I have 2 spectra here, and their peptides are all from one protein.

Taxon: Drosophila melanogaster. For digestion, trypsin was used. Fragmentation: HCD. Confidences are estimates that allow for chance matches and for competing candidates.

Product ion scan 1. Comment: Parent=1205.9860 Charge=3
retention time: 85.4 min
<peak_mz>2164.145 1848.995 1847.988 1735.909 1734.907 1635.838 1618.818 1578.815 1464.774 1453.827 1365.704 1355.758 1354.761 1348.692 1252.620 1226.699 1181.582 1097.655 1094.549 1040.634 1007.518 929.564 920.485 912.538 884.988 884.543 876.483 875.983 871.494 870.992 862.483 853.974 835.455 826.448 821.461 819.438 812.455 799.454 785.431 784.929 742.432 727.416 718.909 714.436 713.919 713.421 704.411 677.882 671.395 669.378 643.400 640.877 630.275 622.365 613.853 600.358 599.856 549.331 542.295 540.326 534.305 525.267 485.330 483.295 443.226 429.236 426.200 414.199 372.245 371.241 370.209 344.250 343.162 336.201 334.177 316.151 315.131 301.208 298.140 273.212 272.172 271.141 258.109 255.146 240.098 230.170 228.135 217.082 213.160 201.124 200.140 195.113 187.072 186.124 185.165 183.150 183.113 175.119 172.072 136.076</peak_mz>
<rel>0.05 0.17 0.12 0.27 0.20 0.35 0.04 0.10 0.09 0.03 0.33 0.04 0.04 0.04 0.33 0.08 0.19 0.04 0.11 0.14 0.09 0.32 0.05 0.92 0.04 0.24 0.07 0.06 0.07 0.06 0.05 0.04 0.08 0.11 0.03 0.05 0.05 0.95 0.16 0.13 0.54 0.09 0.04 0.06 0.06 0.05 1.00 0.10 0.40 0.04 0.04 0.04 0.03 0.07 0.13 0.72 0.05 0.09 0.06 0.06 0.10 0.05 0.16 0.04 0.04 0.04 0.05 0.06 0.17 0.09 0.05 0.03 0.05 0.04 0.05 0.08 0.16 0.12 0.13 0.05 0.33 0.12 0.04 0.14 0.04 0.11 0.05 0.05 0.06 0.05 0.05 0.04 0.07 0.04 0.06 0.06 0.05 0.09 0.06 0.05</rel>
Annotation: immonium Y at 136.076 | internal-GN at 172.072 | y1 at 175.119 | internal-TV-18 at 183.113 | internal-VI-28 at 185.165 | y3^2+ at 186.124 | internal-DA at 187.072 | internal-QV-28 at 200.140 | internal-TV at 201.124 | internal-VI at 213.160 | internal-DT at 217.082 | internal-QV at 228.135 | intact tag at 230.170 | internal-EQ-18 at 240.098 | y2-17 at 255.146 | internal-EQ at 258.109 | internal-VGN at 271.141 | y2 at 272.172 | internal-VDT-18 at 298.140 | internal-GEQ at 315.131 | internal-VDT at 316.151 | internal-GIY at 334.177 | internal-QVD at 343.162 | internal-VGNV at 370.209 | y3 at 371.241 | internal-GEQV at 414.199 | internal-DTVI at 429.236 | y4 at 534.305 | b10-18^2+ at 540.326 | b10^2+ at 549.331 | b11^2+ at 613.853 | b12^2+ at 677.882 | y6 at 704.411 | b13-17^2+ at 718.909 | b13^2+ at 727.416 | b14^2+ at 784.929 | b14^2+ 13C at 785.431 | y7 at 819.438 | b15-18^2+ at 826.448 | b15^2+ at 835.455 | b16-18^2+ at 875.983 | b16-18^2+ 13C at 876.483 | b16^2+ at 884.988 | y8 at 920.485 | y9 at 1007.518 | b9 at 1040.634 | y10 at 1094.549 | b10 at 1097.655 | y11 at 1181.582 | b11 at 1226.699 | y12 at 1252.620 | b12 at 1354.761 | b12 13C at 1355.758 | y13 at 1365.704 | b13 at 1453.827 | y14 at 1464.774 | y15 at 1578.815 | y16-17 at 1618.818 | y16 at 1635.838 | y17 at 1734.907 | y17 13C at 1735.909 | y18 at 1847.988 | y18 13C at 1848.995
Peptide call: AALDAAGLK(tmt)GEQVDTVIVGNVIASSSTDGIYVPR
Certainty: secure

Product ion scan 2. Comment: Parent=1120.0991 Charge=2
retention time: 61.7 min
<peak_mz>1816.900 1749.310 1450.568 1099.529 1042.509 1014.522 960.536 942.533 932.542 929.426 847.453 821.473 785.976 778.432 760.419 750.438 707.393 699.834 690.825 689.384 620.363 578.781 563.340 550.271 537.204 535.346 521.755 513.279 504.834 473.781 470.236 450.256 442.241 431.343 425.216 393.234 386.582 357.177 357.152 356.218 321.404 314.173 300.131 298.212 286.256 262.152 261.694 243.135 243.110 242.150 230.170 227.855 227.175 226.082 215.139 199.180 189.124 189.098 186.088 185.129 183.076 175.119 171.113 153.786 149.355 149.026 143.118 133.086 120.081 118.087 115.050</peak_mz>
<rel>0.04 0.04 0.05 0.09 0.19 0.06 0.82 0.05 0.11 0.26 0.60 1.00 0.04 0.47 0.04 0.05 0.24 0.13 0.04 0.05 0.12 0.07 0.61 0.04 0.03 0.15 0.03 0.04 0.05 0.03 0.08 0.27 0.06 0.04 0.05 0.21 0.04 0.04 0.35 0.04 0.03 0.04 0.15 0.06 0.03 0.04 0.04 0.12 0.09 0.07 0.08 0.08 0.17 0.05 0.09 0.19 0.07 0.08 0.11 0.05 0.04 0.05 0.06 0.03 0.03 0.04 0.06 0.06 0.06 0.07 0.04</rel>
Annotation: y1 at 118.087 | y2-18 at 171.113 | y2 at 189.124 | intact tag at 230.170 | internal-GIA at 242.150 | internal-GGQ at 243.110 | internal-IAL at 298.212 | internal-GGGQ at 300.131 | internal-LEA at 314.173 | internal-LLE at 356.218 | b1 at 393.234 | b2 at 450.256 | a3 at 535.346 | b3 at 563.340 | b4 at 620.363 | b5-18 at 689.384 | b5 at 707.393 | a6 at 750.438 | b6-18 at 760.419 | b6 at 778.432 | b7 at 929.426 | b8 at 1042.509 | b9 at 1099.529
Peptide call: (tmt)-YGIGSAC(triox)IGGGQGIALLLEAV
Certainty: probable

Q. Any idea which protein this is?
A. HL08109p (Acaa, Q9VL70).

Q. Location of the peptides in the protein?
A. AALDAAGLKGEQVDTVIVGNVIASSSTDGIYVPR (40-73), YGIGSACIGGGQGIALLLEAV (378-398).

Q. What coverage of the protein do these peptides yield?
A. Sequence coverage is 14% (55 of 398 residues).